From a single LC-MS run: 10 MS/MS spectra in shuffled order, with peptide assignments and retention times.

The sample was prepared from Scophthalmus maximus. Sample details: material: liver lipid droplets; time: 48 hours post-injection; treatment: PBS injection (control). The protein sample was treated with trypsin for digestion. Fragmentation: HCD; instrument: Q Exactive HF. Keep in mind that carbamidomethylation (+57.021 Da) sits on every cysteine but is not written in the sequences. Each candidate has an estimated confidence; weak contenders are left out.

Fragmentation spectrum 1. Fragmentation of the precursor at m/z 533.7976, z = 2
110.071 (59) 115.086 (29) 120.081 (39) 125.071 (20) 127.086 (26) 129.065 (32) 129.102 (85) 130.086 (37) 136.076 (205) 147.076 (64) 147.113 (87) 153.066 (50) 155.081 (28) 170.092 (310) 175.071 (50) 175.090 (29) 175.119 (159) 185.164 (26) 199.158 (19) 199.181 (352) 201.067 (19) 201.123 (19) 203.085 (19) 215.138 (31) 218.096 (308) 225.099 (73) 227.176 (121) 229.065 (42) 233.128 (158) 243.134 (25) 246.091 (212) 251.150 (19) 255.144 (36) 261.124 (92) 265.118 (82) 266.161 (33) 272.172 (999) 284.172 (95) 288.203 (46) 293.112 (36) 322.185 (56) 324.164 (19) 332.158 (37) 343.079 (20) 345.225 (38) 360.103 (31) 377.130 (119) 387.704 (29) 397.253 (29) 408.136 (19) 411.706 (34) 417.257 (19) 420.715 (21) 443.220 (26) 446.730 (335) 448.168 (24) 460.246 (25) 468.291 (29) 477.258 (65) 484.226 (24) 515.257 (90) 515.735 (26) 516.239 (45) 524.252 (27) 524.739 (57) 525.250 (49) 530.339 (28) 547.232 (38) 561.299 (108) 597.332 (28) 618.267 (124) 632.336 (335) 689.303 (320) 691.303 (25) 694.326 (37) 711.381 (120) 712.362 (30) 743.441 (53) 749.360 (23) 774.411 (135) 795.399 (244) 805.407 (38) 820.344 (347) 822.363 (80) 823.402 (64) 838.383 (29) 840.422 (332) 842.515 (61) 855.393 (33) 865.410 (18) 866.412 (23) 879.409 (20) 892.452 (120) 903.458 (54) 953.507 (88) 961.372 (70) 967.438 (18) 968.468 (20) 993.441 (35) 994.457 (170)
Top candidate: LLENEAIHK
Posterior probability: 99%
Also possible: none close
Labelled peaks: 110.071 = imm. H, 129.102 = y1-H2O, 130.086 = y1-NH3, 147.113 = y1, 199.181 = a2, 227.176 = b2, 266.161 = y2-H2O, 284.172 = y2, 397.253 = y3, 411.706 = y7-H2O 2+, 420.715 = y7 2+, 468.291 = y4, 477.258 = y8 2+, 597.332 = y5, 711.381 = y6, 823.402 = y7-NH3, 840.422 = y7, 903.458 = b8-NH3, 953.507 = y8
Probable co-eluting peptide: NMMAACDPR [z=2] - 175.119 = y1, 246.091 = b2, 272.172 = y2, 377.130 = b3, 448.168 = b4, 547.232 = y4, 618.267 = y5, 689.303 = y6, 820.344 = y7
Elution time: 9.4 minutes

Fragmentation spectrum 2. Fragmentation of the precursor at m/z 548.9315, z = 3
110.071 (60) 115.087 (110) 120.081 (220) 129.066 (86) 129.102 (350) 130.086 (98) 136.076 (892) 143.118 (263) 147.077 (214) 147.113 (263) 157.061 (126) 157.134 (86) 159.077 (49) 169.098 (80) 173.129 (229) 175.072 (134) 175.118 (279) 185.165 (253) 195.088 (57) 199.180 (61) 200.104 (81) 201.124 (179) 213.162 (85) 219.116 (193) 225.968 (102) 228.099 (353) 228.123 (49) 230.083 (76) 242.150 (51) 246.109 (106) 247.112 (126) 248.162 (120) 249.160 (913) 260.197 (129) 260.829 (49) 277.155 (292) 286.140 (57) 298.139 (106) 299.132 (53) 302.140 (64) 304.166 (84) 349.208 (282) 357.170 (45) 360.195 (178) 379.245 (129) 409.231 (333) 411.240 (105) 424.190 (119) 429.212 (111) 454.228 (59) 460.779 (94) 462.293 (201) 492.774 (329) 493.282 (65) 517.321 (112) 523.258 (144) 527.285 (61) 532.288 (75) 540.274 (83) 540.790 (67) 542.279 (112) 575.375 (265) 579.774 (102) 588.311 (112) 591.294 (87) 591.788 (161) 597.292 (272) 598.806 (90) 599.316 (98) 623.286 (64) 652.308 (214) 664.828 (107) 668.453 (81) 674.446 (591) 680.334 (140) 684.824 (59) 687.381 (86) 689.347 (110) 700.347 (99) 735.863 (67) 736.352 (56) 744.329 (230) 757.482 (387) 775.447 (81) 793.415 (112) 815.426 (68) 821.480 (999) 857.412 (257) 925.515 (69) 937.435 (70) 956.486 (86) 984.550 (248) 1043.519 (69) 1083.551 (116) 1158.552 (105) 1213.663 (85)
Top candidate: SSAAGIDSVIM[Oxidation]GMPHR
Posterior probability: 99%
Also possible: none close
Labelled peaks: 110.071 = imm. H, 147.077 = a2, 157.061 = b2-H2O, 175.072 = b2, 175.118 = y1, 200.104 = AAG internal, 228.099 = b3-H2O, 242.150 = AGI internal, 246.109 = b3, 286.140 = GID internal, 299.132 = b4-H2O, 360.195 = VIM[Oxidation] internal, 409.231 = y3, 429.212 = y7 2+, 540.274 = y4, 579.774 = y10 2+, 597.292 = y5, 664.828 = y12 2+, 680.334 = y6-CH4SO, 700.347 = y13 2+, 735.863 = y14 2+, 744.329 = y6, 793.415 = y7-CH4SO, 857.412 = y7, 956.486 = y8, 1043.519 = y9, 1158.552 = y10
Probable co-eluting peptide: LYM[Oxidation]VLITTK [z=2] - 147.113 = y1, 248.162 = y2, 277.155 = b2, 349.208 = y3, 424.190 = b3, 462.293 = y4, 523.258 = b4, 575.375 = y5, 674.446 = y6, 821.480 = y7, 984.550 = y8
Elution time: 35.9 minutes

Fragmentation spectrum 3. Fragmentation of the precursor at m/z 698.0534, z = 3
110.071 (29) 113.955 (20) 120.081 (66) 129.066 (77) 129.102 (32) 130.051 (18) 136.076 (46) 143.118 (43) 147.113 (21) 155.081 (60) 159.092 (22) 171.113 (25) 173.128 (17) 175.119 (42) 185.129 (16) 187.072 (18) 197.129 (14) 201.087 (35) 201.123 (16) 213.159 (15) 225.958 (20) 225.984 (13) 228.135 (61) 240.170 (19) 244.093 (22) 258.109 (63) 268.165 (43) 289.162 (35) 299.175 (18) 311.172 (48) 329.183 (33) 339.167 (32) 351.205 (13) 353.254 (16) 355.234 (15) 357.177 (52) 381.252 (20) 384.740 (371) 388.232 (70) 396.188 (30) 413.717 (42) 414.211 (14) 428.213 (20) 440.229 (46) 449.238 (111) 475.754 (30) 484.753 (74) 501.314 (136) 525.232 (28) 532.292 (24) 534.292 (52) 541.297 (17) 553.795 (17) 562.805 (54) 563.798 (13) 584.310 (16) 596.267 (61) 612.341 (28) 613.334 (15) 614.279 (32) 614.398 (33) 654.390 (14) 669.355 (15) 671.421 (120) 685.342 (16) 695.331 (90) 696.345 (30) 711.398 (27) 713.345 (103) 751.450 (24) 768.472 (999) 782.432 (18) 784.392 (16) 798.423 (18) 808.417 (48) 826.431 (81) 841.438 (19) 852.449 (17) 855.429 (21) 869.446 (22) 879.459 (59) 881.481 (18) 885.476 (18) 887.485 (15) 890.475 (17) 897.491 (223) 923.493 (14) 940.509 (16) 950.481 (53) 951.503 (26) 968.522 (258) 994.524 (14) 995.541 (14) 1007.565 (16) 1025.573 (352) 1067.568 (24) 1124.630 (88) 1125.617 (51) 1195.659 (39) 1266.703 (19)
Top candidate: EGGLGEAVLAAVGAEPGIIVNR
Posterior probability: 99%
Also possible: none close
Labelled peaks: 129.066 = GA internal, 143.118 = GL-CO internal, 155.081 = PG internal, 171.113 = GL internal, 175.119 = y1, 185.129 = LA internal, 187.072 = b2, 201.087 = EA internal, 213.159 = VL internal, 228.135 = GGL internal, 244.093 = b3, 258.109 = GEA internal, 268.165 = PGI internal, 289.162 = y2, 329.183 = a4, 339.167 = b4-H2O, 355.234 = AVLA internal, 357.177 = b4, 381.252 = PGII internal, 384.740 = y7 2+, 388.232 = y3, 396.188 = b5-H2O, 501.314 = y4, 525.232 = b6-H2O, 596.267 = b7-H2O, 614.279 = b7, 614.398 = y5, 654.390 = y6-NH3, 671.421 = y6, 695.331 = b8-H2O, 713.345 = b8, 751.450 = y7-NH3, 768.472 = y7, 808.417 = b9-H2O, 826.431 = b9, 879.459 = b10-H2O, 1007.565 = y10-H2O, 1025.573 = y10, 1067.568 = b12
Elution time: 76.2 minutes

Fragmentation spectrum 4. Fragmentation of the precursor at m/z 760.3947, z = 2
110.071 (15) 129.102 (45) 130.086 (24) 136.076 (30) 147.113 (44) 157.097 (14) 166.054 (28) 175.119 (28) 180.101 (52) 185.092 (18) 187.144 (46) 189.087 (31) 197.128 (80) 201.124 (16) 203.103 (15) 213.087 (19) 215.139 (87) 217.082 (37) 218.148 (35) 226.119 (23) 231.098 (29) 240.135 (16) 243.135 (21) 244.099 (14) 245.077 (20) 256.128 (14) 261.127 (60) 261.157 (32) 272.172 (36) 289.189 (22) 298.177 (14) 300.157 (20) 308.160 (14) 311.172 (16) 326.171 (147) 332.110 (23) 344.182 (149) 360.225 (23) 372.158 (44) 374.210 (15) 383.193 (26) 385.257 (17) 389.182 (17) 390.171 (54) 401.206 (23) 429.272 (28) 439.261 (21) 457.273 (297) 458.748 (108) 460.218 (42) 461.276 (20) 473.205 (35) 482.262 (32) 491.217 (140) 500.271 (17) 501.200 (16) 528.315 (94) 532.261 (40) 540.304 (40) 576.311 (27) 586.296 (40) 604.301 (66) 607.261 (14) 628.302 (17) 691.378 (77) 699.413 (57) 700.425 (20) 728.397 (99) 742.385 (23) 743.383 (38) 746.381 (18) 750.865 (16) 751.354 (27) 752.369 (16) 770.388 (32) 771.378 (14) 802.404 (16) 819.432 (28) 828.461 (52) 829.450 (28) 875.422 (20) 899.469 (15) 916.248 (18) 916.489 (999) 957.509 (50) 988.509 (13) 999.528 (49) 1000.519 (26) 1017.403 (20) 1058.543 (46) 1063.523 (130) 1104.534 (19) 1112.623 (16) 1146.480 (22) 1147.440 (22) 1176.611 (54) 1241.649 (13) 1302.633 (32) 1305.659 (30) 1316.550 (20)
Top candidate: ITELM[Oxidation]PQYAPAAAK
Posterior probability: 99%
Also possible: none close
Labelled peaks: 129.102 = y1-H2O, 130.086 = y1-NH3, 136.076 = imm. Y, 147.113 = y1, 187.144 = a2, 197.128 = b2-H2O, 201.124 = y2-NH3, 203.103 = TE-CO internal, 213.087 = TE-H2O internal, 215.139 = b2, 218.148 = y2, 226.119 = PQ internal, 231.098 = TE internal, 240.135 = APA internal, 243.135 = EL internal, 261.127 = LM[Oxidation] internal, 289.189 = y3, 311.172 = APAA internal, 326.171 = b3-H2O, 344.182 = b3, 360.225 = y4, 372.158 = ELM[Oxidation]-H2O internal, 389.182 = PQY internal, 390.171 = ELM[Oxidation] internal, 439.261 = b4-H2O, 458.748 = y9 2+, 460.218 = PQYA internal, 491.217 = TELM[Oxidation] internal, 500.271 = y10-CH4SO 2+, 528.315 = y6, 532.261 = y10 2+, 540.304 = b5-CH4SO, 576.311 = a5, 586.296 = b5-H2O, 604.301 = b5, 691.378 = y7, 728.397 = p-CH4SO 2+, 802.404 = y8-NH3, 819.432 = y8, 899.469 = y9-NH3, 916.489 = y9, 999.528 = y10-CH4SO, 1063.523 = b9, 1176.611 = y11, 1241.649 = y12-CH4SO, 1302.633 = b12, 1305.659 = y12
Elution time: 25.8 minutes

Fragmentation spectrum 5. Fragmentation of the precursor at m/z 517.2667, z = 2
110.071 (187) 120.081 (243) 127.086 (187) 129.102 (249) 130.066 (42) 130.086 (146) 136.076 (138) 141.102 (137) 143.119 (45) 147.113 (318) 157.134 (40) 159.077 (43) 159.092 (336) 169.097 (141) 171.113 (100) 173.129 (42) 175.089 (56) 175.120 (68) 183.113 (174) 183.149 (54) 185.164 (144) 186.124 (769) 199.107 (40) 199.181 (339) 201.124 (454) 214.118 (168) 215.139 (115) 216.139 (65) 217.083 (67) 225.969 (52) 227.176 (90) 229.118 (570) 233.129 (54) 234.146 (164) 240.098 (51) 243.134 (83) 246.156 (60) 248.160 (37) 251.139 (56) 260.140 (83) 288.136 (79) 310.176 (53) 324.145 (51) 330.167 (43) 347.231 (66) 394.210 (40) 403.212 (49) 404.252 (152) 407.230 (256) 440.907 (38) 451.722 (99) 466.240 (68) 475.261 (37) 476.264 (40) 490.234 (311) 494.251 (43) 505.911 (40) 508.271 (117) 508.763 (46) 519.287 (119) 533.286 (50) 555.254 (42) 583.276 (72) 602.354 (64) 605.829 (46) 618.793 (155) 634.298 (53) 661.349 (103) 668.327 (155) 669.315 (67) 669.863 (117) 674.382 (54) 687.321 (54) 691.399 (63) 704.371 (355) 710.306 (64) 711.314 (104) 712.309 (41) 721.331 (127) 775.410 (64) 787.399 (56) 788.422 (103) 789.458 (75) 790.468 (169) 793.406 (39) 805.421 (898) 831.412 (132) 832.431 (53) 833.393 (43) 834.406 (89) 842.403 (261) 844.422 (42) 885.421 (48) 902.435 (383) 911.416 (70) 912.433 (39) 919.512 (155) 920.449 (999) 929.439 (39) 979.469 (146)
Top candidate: IDTWNGLSK
Posterior probability: 90%
Also possible: none close
Labelled peaks: 129.102 = y1-H2O, 130.086 = y1-NH3, 147.113 = y1, 159.092 = imm. W, 201.124 = a2, 229.118 = b2, 234.146 = y2, 251.139 = y5-NH3 2+, 330.167 = b3, 347.231 = y3, 394.210 = y7-H2O 2+, 403.212 = y7 2+, 404.252 = y4, 451.722 = y8-H2O 2+, 508.271 = p-H2O 2+, 508.763 = p-NH3 2+, 704.371 = y6, 805.421 = y7, 902.435 = y8-H2O, 920.449 = y8
Elution time: 23.4 minutes

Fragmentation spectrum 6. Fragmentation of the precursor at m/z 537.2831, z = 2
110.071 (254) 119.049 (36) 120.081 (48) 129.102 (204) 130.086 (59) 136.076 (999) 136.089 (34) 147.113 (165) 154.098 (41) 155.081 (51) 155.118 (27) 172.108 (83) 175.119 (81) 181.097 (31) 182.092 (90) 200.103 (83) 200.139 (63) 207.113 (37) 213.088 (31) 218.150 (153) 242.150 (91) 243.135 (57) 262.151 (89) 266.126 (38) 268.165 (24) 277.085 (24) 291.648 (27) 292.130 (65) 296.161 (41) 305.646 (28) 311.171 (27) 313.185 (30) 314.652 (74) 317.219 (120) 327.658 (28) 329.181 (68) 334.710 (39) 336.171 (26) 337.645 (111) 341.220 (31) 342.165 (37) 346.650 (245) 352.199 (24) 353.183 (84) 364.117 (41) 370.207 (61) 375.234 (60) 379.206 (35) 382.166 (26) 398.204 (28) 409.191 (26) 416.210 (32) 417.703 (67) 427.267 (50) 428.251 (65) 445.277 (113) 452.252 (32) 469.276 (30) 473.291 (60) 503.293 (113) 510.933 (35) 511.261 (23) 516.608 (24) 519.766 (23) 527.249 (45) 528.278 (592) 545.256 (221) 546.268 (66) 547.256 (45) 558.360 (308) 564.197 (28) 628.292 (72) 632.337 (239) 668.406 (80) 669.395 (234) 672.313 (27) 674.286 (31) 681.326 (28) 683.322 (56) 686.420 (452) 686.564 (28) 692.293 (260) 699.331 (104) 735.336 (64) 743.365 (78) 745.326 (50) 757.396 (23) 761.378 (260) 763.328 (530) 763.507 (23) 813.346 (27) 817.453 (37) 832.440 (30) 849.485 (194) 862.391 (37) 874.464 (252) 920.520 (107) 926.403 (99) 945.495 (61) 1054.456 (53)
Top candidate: QALEEQLSR
Posterior probability: 99%
Also possible: none close
Labelled peaks: 172.108 = a2, 175.119 = y1, 182.092 = b2-H2O, 200.103 = b2, 262.151 = y2, 296.161 = b3-NH3, 311.171 = QLS-H2O internal, 313.185 = b3, 329.181 = QLS internal, 375.234 = y3, 503.293 = y4, 528.278 = p-H2O 2+, 632.337 = y5, 681.326 = b6-H2O, 699.331 = b6, 743.365 = y6-H2O, 761.378 = y6, 874.464 = y7, 945.495 = y8
Elution time: 12.7 minutes

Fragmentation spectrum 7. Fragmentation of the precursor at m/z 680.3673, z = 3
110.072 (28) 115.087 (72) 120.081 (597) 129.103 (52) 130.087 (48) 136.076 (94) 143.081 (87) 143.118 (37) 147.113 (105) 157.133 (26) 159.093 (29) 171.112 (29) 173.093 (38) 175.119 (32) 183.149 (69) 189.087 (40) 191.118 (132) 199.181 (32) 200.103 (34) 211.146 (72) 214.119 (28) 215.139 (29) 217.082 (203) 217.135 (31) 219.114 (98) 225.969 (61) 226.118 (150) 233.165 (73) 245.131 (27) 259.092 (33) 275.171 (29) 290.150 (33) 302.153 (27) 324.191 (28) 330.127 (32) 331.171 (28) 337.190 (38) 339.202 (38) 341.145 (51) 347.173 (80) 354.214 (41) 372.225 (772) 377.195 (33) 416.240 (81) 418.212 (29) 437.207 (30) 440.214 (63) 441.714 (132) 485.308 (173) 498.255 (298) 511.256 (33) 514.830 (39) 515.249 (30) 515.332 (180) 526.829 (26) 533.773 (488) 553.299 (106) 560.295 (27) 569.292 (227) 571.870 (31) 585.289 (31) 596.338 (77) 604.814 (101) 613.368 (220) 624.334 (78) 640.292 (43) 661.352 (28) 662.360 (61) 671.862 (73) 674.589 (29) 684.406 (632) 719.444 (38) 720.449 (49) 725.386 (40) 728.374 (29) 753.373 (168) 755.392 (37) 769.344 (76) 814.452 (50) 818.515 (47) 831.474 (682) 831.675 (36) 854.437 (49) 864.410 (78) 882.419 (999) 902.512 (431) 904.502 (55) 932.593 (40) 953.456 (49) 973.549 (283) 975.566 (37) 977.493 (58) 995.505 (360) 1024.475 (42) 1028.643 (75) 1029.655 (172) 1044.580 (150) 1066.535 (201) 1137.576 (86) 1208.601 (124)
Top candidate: LPQDVAEEIAAAFAQLPQK
Posterior probability: 95%
Also possible: none close
Labelled peaks: 115.087 = AA-CO internal, 120.081 = imm. F, 129.103 = y1-H2O, 130.087 = y1-NH3, 143.081 = AA internal, 143.118 = VA-CO internal, 147.113 = y1, 171.112 = VA internal, 183.149 = a2, 191.118 = AF-CO internal, 200.103 = AQ internal, 211.146 = b2, 214.119 = AAA internal, 219.114 = AF internal, 226.118 = PQ internal, 259.092 = EE internal, 275.171 = y2, 290.150 = AAF internal, 330.127 = AEE internal, 339.202 = b3, 341.145 = PQD internal, 347.173 = FAQ internal, 354.214 = y3-H2O, 372.225 = y3, 416.240 = y7 2+, 437.207 = b4-NH3, 440.214 = PQDV internal, 485.308 = y4, 553.299 = b5, 596.338 = y5-NH3, 613.368 = y5, 624.334 = b6, 640.292 = PQDVAE internal, 684.406 = y6, 725.386 = a7, 753.373 = b7, 814.452 = y7-NH3, 831.474 = y7, 864.410 = b8-H2O, 882.419 = b8, 902.512 = y8, 973.549 = y9, 977.493 = b9-H2O, 995.505 = b9, 1044.580 = y10, 1066.535 = b10, 1137.576 = b11, 1208.601 = b12
Elution time: 82.7 minutes

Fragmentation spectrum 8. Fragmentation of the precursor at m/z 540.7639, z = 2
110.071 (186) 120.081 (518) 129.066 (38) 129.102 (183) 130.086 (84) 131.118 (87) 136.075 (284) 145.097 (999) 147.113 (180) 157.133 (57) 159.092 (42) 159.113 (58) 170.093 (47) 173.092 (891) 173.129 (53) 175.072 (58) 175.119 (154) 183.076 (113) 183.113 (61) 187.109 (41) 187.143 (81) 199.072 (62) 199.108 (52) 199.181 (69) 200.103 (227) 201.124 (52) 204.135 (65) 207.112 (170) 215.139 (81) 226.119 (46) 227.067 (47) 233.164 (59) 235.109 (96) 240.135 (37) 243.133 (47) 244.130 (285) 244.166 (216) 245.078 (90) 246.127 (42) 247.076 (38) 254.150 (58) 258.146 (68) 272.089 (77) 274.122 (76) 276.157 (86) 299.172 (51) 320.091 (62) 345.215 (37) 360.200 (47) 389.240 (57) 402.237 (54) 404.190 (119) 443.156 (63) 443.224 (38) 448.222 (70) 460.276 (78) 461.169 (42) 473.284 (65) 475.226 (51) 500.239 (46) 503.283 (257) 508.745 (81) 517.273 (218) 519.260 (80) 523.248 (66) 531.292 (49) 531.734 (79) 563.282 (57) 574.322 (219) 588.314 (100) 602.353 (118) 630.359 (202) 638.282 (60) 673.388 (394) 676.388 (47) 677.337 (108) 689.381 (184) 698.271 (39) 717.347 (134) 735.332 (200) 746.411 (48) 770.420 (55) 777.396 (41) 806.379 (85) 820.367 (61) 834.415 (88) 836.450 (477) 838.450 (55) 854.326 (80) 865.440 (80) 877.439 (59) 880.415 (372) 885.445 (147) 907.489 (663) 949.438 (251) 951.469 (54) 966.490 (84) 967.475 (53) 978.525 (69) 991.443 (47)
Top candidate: EDFSVSATPK
Posterior probability: 99%
Also possible: none close
Labelled peaks: 120.081 = imm. F, 129.102 = y1-H2O, 130.086 = y1-NH3, 147.113 = y1, 227.067 = b2-H2O, 244.166 = y2, 245.078 = b2, 345.215 = y3, 461.169 = b4-H2O, 503.283 = y5, 602.353 = y6, 689.381 = y7, 836.450 = y8, 951.469 = y9
Probable co-eluting peptide: TAAYVNAIEK [z=2] - 173.092 = b2, 244.130 = b3, 276.157 = y2, 389.240 = y3, 460.276 = y4, 574.322 = y5, 673.388 = y6, 907.489 = y8, 978.525 = y9
Elution time: 17.3 minutes

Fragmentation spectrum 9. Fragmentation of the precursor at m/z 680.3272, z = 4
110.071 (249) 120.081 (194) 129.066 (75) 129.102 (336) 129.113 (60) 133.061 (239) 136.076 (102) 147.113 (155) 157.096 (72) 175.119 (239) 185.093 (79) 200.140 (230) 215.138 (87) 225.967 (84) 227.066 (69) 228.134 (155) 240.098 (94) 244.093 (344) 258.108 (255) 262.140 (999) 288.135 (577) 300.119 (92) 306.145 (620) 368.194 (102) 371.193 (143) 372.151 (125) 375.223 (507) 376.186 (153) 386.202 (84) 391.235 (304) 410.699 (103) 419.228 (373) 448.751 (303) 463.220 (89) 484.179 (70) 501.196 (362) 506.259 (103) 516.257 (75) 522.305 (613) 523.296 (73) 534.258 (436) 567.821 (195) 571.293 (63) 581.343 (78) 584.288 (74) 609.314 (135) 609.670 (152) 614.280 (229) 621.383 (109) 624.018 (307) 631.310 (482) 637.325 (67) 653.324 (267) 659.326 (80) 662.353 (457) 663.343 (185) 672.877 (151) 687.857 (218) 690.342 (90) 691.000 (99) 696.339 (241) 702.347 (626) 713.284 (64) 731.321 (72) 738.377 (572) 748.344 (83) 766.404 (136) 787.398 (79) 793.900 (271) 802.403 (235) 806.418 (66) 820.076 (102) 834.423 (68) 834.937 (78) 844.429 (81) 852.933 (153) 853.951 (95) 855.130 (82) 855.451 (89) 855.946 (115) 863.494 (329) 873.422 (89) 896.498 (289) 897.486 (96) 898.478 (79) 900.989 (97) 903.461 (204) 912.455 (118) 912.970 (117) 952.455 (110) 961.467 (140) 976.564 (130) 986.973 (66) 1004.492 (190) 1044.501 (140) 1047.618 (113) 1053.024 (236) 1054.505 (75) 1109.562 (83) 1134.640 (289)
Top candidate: DQQELPSDTTQTITEQHIFHGHR
Posterior probability: 99%
Also possible: none close
Labelled peaks: 110.071 = imm. H, 120.081 = imm. F, 129.113 = imm. R, 175.119 = y1, 227.066 = b2-NH3, 244.093 = b2, 300.119 = PSD internal, 371.193 = QEL internal, 372.151 = b3, 501.196 = b4, 506.259 = y4, 614.280 = b5, 631.310 = y10 2+, 653.324 = y5, 687.857 = y11 2+, 702.347 = y18 3+, 738.377 = y12 2+, 766.404 = y6, 793.900 = y13-NH3 2+, 802.403 = y13 2+, 844.429 = y14-NH3 2+, 852.933 = y14 2+, 903.461 = y7, 952.455 = y16-NH3 2+, 1004.492 = y17 2+, 1044.501 = y18-NH3 2+, 1053.024 = y18 2+, 1109.562 = y19 2+
Elution time: 26.2 minutes

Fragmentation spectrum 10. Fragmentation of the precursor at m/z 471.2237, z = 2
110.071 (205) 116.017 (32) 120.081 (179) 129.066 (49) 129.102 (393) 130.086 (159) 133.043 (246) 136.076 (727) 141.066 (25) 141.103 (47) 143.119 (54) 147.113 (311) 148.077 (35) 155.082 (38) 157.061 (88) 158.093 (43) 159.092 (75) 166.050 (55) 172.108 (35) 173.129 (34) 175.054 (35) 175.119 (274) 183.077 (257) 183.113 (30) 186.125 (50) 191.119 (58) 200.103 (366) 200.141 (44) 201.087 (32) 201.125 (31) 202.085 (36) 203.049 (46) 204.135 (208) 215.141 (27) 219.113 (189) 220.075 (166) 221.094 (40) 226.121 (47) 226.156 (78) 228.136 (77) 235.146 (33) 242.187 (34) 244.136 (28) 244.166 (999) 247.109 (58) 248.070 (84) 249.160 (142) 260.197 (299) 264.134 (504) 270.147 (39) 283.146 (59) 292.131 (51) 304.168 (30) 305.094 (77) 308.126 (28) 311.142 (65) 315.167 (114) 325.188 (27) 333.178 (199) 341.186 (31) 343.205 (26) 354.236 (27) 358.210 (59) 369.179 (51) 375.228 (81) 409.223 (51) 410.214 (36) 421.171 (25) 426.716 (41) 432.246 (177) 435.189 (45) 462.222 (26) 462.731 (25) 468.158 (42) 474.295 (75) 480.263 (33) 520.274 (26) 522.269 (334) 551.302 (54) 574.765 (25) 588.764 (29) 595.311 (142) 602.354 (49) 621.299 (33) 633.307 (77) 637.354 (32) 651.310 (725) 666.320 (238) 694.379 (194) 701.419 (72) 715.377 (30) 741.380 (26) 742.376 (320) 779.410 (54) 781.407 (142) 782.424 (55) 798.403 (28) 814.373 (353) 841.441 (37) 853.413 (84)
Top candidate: CSGYVDIK
Posterior probability: 99%
Also possible: none close
Labelled peaks: 129.102 = y1-H2O, 130.086 = y1-NH3, 133.043 = a1, 136.076 = imm. Y, 147.113 = y1, 220.075 = a2, 242.187 = y2-H2O, 248.070 = b2, 260.197 = y2, 305.094 = b3, 308.126 = SGY internal, 375.228 = y3, 435.189 = GYVD internal, 462.222 = p-H2O 2+, 468.158 = b4, 474.295 = y4, 637.354 = y5, 694.379 = y6, 781.407 = y7
Elution time: 13.1 minutes